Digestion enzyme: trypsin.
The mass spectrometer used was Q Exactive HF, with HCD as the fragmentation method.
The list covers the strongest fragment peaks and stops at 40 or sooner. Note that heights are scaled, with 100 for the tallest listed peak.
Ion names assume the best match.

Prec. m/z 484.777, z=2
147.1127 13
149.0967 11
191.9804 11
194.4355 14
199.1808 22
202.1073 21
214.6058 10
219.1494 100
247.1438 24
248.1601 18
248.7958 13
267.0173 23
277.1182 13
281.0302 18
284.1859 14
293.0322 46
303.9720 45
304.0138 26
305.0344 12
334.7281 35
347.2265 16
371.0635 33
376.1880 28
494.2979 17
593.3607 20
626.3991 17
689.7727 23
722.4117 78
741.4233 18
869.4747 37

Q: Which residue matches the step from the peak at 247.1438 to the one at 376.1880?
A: Observed 129.0442, residue mass 129.0426, matched to glutamate (E).

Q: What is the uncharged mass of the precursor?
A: The calculation (m/z − 1.00728) × 2 returns 967.539 Da.

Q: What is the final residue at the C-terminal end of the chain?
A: K (lysine).

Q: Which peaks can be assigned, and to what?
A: 147.1127 [y1 +K]; 248.1601 [y2 +T]; 347.2265 [y3 +V]; 494.2979 [y4 +F]; 593.3607 [y5 +V]; 722.4117 [y6 +E]; 869.4747 [y7 +F]; 247.1438 [b2 +VF]; 376.1880 [b3 +E]; 219.1494 [a2]; 277.1182 [internal FE]

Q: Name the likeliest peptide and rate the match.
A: VFEVFVTK [99%]

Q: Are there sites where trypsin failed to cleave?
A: Zero.

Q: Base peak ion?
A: Peak at m/z 219.1494, assigned a2: the first 2 residues (VF), charge 1+, minus CO.